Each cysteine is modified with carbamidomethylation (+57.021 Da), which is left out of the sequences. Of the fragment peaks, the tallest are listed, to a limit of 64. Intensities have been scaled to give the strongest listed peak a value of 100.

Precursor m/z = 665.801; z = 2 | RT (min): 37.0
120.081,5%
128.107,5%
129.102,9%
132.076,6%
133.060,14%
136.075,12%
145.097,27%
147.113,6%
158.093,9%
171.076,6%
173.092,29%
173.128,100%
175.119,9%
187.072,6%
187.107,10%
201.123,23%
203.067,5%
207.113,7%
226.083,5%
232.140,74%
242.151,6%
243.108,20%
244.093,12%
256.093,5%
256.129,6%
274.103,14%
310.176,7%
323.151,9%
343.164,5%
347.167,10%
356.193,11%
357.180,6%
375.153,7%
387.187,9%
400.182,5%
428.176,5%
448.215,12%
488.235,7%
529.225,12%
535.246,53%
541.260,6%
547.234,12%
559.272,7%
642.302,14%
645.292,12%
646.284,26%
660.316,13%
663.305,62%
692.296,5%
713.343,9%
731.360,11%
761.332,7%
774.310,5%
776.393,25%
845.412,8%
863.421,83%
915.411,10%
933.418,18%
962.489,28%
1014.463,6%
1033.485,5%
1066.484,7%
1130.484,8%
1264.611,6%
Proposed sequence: TVDQLW[Oxidation]M[Oxidation]DYK (confidence 25%)
Fragment assignments:
147.113,y1
310.176,y2
774.310,y5
1130.484,y8
201.123,b2
129.102,y1-H2O
1066.484,y8-CH4SO
173.128,a2
136.075,Imm-Y

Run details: The origin of the sample is Olea europaea subsp. europaea. Recorded for this sample: strain: cultivar Galega vulgar, embryogenic line; material: conditioned culture medium (secretome). Digestion: trypsin. For these measurements the instrument was Orbitrap Exploris 240.